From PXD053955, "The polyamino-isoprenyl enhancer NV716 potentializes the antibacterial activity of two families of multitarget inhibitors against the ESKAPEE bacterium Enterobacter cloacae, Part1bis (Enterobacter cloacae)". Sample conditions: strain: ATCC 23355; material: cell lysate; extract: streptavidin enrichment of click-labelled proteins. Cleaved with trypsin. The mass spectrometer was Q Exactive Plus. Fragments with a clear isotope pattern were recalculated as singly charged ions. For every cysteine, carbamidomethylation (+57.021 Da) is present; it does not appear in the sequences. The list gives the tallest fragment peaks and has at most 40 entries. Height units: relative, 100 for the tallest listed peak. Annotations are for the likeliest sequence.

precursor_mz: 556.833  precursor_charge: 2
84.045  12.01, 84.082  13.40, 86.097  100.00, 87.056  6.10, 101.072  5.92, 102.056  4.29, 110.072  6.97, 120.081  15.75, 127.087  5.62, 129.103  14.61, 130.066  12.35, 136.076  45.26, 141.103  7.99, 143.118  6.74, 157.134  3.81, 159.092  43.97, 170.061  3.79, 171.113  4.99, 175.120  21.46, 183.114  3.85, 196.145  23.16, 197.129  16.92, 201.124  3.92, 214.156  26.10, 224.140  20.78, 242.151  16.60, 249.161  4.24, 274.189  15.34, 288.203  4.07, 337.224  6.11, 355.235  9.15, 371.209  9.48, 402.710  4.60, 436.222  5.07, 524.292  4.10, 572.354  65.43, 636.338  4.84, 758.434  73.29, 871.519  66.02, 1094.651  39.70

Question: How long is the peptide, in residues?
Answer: It has 9 residues.

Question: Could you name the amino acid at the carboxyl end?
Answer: Arginine [R].

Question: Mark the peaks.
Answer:
175.12	y1 +R
288.20	y2 +I
572.35	y5 +GNL
758.43	y6 +W
871.52	y7 +L
242.15	b2 +QL
355.24	b3 +L
371.21	y6-NH3^2+
224.14	b2-H2O
337.22	b3-H2O
524.29	b4-NH3
101.07	a1
214.16	a2
84.05	immonium Q-NH3
86.10	immonium L/I
87.06	immonium N
159.09	immonium W

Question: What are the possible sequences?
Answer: QLLWGNLIR
Probability correct: 0.99

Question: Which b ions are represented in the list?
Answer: b2 and b3.